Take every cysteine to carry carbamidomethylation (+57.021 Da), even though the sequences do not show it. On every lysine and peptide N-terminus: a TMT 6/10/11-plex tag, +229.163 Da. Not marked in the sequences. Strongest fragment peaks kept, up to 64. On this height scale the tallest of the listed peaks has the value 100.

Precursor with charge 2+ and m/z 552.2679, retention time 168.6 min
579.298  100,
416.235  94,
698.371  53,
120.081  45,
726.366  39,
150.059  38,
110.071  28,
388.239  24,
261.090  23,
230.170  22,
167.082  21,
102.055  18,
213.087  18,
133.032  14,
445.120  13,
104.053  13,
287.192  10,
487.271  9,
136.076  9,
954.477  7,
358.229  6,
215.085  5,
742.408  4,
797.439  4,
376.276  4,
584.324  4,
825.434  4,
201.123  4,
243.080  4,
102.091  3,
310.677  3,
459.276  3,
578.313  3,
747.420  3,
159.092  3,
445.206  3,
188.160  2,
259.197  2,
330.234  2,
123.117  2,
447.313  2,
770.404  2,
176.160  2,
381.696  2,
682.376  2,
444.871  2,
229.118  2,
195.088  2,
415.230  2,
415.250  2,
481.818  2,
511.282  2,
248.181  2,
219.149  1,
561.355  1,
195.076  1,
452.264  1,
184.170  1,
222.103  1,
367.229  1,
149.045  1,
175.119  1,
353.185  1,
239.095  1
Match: GEYFVEM (probable, 95%)
Error: +0.4 ppm | Protein match: Prostatic acid phosphatase (ACP3, P15309) | Residues: 323-329 | Observed mass: 1102.521 Da | Specificity: one end was not made by the enzyme | Stretches of unproven order: none
Identified fragments:
579.298  100 "b(3)",
416.235  94 "b(2)",
698.371  53 "a(4)",
120.081  45 "imm F",
726.366  39 "b(4)",
150.059  38 "y(1)",
110.071  28 "unknown",
388.239  24 "a(2)",
261.090  23 "y(2)-H2O",
230.170  22 "cleaved tag",
167.082  21 "unknown",
102.055  18 "imm E",
213.087  18 "unknown",
133.032  14 "unknown",
445.120  13 "unknown",
104.053  13 "imm M",
287.192  10 "b(1)",
487.271  9 "unknown",
136.076  9 "imm Y",
954.477  7 "b(6)",
358.229  6 "unknown",
215.085  5 "unknown",
742.408  4 "unknown",
797.439  4 "a(5)",
376.276  4 "unknown",
584.324  4 "unknown",
825.434  4 "b(5)",
201.123  4 "int(VE-CO)",
243.080  4 "unknown",
102.091  3 "unknown",
310.677  3 "unknown",
459.276  3 "unknown",
578.313  3 "unknown",
747.420  3 "unknown",
159.092  3 "unknown",
445.206  3 "unknown",
188.160  2 "unknown",
259.197  2 "a(1)",
330.234  2 "unknown",
123.117  2 "unknown",
447.313  2 "unknown",
770.404  2 "unknown",
176.160  2 "unknown",
381.696  2 "unknown",
682.376  2 "unknown",
444.871  2 "unknown",
229.118  2 "int(VE)",
195.088  2 "unknown",
415.230  2 "unknown",
415.250  2 "unknown",
481.818  2 "unknown",
511.282  2 "unknown",
248.181  2 "unknown",
219.149  1 "unknown",
561.355  1 "unknown",
195.076  1 "unknown",
452.264  1 "unknown",
184.170  1 "unknown",
222.103  1 "unknown",
367.229  1 "unknown",
149.045  1 "unknown",
175.119  1 "unknown",
353.185  1 "unknown",
239.095  1 "unknown"

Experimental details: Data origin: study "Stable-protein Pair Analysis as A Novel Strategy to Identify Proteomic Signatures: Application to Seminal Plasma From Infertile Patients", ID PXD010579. Sample source (organism): Homo sapiens. Cell-free seminal plasma; reduction with TCEP, alkylation with IAA, acetone precipitation, trypsin digestion; TMT 10-plex labelling, C18 clean-up; nano-LC C18 320 min gradient on LTQ-Orbitrap Velos, positive mode, top-50 HCD MS2. Sample conditions: material: seminal plasma. The peptides result from digestion with trypsin. Fragmentation was carried out by HCD, with LTQ Orbitrap Velos as the instrument.